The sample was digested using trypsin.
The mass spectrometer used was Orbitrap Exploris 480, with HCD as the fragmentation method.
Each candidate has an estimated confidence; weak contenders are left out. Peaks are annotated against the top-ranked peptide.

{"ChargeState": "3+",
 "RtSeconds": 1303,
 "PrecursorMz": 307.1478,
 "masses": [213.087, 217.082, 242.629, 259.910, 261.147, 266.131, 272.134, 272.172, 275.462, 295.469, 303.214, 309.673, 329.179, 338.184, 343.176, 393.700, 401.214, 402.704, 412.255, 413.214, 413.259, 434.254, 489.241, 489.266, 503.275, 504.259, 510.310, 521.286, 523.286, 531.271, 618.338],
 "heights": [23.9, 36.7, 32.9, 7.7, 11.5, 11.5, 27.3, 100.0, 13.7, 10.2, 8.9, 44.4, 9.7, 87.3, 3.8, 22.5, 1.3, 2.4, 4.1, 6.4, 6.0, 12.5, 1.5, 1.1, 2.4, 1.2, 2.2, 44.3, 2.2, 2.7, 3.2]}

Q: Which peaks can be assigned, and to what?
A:
| m/z | ion |
|---|---|
| 303.21 | y(2) +KR |
| 434.25 | y(3) +M |
| 521.29 | y(4) +S |
| 261.15 | y(4)++ |
| 618.34 | y(5) +P |
| 309.67 | y(5)++ |
| 338.18 | y(6)++ +G |
| 402.70 | y(7)++ +E |
| 503.28 | y(4)-H2O |
| 504.26 | y(4)-NH3 |
| 329.18 | y(6)-H2O++ |
| 393.70 | y(7)-H2O++ |
| 217.08 | a(2) |

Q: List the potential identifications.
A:
  DEGPSMKR, probability 0.99

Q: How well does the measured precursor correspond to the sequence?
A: From the calculated m/z, 307.1482, an error of -1.5 ppm follows.

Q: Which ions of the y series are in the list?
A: y2, y3, y4, y5, y6 and y7.